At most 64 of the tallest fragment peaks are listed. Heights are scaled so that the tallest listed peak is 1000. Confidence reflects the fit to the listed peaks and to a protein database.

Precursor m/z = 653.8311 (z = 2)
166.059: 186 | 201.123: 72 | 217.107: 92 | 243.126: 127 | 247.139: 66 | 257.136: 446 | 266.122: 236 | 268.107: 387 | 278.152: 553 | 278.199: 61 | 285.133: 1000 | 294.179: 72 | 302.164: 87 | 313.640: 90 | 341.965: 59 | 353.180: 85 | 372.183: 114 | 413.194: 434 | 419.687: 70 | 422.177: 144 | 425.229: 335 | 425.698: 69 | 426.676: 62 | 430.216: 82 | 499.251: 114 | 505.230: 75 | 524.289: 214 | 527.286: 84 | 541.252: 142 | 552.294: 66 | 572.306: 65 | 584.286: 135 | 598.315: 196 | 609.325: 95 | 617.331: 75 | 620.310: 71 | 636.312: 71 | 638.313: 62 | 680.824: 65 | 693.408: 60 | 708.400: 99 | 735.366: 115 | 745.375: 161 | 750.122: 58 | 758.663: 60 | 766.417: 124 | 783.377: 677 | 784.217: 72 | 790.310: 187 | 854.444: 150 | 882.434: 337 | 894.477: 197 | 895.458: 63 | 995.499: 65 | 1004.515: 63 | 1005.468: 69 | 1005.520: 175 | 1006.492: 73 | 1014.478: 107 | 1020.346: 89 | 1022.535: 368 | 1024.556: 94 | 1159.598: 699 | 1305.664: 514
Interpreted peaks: 278.15 -> y2 +MK; 425.23 -> y3 +F; 524.29 -> y4 +V; 766.42 -> y6 +LE; 894.48 -> y7 +Q; 1022.54 -> y8 +Q; 1159.60 -> y9 +H; 285.13 -> b2 +FH; 413.19 -> b3 +Q; 541.25 -> b4 +Q; 783.38 -> b6 +LE; 882.43 -> b7 +V; 636.31 -> y5-NH3; 1004.52 -> y8-H2O; 1005.52 -> y8-NH3; 257.14 -> a2; 499.25 -> int(QQLE)
Possible sequences: {"FHQQLEVFMK": 0.99}
Modifications: none; Share of listed intensity explained: 53%; Bonds covered: 7 of 9; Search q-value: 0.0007; Measured neutral mass: 1305.648 Da; Peptide ends: one end was not made by the enzyme; Residues the ladder does not order: L5-E6, M9-K10

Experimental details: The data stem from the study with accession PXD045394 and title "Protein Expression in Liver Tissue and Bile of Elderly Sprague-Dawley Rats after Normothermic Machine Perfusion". The sample derives from Rattus norvegicus. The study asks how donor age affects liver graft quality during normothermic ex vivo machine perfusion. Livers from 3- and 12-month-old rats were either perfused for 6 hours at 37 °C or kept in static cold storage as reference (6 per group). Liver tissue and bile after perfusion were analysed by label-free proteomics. Sample conditions: strain: Sprague-Dawley; material: liver tissue. The protease used was trypsin. Measurements were performed with impact II as the instrument.